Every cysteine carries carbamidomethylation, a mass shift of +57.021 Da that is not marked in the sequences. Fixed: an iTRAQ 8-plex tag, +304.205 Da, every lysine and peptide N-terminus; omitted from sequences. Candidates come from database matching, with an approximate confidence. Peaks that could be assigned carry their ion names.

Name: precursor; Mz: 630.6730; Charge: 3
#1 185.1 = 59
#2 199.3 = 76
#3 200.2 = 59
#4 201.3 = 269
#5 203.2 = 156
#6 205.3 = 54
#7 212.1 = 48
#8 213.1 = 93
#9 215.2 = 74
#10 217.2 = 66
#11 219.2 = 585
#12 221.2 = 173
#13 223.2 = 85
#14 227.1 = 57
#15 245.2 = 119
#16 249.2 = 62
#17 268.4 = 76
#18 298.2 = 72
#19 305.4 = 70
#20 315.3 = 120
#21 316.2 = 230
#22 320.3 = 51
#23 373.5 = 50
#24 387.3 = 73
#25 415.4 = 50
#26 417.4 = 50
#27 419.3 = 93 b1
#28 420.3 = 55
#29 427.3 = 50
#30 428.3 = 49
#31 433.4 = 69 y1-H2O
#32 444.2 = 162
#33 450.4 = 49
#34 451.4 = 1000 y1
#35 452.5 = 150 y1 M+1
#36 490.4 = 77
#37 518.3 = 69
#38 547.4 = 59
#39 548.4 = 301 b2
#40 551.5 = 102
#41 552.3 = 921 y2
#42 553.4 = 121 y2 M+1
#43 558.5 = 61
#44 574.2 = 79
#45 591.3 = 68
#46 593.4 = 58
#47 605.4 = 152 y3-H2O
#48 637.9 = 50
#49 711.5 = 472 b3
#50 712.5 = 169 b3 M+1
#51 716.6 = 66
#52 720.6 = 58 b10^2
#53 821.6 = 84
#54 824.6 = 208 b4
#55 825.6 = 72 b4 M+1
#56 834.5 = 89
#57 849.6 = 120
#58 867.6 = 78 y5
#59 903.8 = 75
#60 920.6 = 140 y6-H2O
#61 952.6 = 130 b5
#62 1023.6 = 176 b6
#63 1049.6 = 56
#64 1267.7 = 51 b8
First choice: NEYLQADEATK (near certain, 99%)
Chemical formula: C68[13C]14H132N20[15N]2O28; Theoretical neutral mass: 1888.9992 Da; Precursor mass error: -1.1 ppm; Bond coverage: 9 of 10; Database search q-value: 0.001; Order not fixed by the main ion series: D7-E8

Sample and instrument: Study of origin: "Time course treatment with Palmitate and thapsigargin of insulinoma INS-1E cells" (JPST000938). Sample: Rattus rattus. Sample conditions: material: INS-1E insulinoma cells; strain: INS-1E. Protein cleavage by trypsin. Recorded with CID fragmentation (instrument: LTQ Orbitrap Velos). MS2 resolution: low (0.5 m/z tolerance).